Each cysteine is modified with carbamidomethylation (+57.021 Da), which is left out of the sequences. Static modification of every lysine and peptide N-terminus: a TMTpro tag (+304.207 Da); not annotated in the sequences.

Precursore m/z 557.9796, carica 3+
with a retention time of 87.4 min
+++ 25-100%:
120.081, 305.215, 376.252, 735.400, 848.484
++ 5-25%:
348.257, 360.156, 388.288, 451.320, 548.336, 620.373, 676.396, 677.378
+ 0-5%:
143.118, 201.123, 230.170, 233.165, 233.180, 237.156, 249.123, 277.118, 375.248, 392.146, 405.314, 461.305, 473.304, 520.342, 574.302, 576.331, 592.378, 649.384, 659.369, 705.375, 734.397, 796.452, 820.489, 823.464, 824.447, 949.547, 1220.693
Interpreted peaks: 451.320: y1+ +K | 548.336: y2+ +N[Ammonia-loss] | 677.378: y3+ +E | 824.447: y4+ +F | 376.252: b1+ +A | 473.304: b2+ +P | 620.373: b3+ +F | 735.400: b4+ +D | 848.484: b5+ +L | 659.369: y3-H2O+ | 348.257: a1+ | 592.378: a3+ | 820.489: a5+ | 249.123: internal-FE-CO | 277.118: internal-FE | 360.156: internal-PFD | 120.081: F immonium | 305.215: whole tag
Possible sequences: {"APFDLFEN[Ammonia-loss]K": "75%"}

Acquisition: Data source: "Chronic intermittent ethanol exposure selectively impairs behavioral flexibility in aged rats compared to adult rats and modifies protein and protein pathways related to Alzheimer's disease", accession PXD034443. Origin (species): Rattus norvegicus. Recorded for this sample: material: hippocampus; time: young adult (8 weeks old at start); tmt mix: ethanol gavage and water gavage rats; fraction: 10. The digesting enzyme was trypsin. Instrument = Q Exactive HF.